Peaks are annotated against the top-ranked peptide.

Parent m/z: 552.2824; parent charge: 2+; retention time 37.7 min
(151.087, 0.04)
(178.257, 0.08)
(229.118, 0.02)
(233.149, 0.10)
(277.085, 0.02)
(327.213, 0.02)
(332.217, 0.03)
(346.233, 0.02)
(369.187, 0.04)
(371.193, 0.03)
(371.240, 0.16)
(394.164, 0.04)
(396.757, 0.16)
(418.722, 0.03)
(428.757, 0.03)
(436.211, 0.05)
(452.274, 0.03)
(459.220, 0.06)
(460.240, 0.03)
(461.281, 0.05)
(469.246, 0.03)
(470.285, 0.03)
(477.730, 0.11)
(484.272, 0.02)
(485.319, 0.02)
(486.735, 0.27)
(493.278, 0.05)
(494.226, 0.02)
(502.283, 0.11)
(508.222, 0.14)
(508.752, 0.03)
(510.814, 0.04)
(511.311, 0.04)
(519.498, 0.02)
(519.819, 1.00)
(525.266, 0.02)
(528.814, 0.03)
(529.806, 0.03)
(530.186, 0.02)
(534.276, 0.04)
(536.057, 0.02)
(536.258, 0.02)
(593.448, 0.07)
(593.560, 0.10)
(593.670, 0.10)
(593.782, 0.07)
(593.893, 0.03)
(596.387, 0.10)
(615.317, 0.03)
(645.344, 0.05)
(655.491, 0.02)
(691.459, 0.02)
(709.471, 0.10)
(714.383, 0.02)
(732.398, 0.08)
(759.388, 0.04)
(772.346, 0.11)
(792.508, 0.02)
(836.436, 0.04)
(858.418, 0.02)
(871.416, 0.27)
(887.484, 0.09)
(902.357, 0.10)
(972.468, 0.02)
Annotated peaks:
y(2)+ +TL	233.149
y(3)+ +V	332.217
y(6)+ +PSE	645.344
y(7)+ +N	759.388
y(8)+ +K	887.484
b(4)+	459.220
b(7)+ +PSE	772.346
b(8)+ +V	871.416
b(8)++	436.211
b(9)+ +T	972.468
b(9)++	486.735
b(9)-H2O++	477.730
Sequence: SEKNPSEVTL
Match probability: 99%
Could also be: none
Chemical formula: C46H78N12O19
Calculated mass: 1102.5506 Da
Explained intensity: 26%
Cleavages seen: 6 of 9
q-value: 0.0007
From protein: Very large A-kinase anchor protein (CRYBG3, Q68DQ2)
Measured neutral mass: 1102.550 Da

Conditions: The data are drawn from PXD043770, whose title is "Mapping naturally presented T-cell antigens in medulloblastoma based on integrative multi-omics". The sample analysed here came from Homo sapiens. Experimental condition: material: brain tumor tissue; clinical group: medulloblastoma; extract: HLA class I immunoprecipitation (W6/32). There was no protease digestion in this experiment. Mass spectrometer Orbitrap Fusion Lumos, fragmentation CID.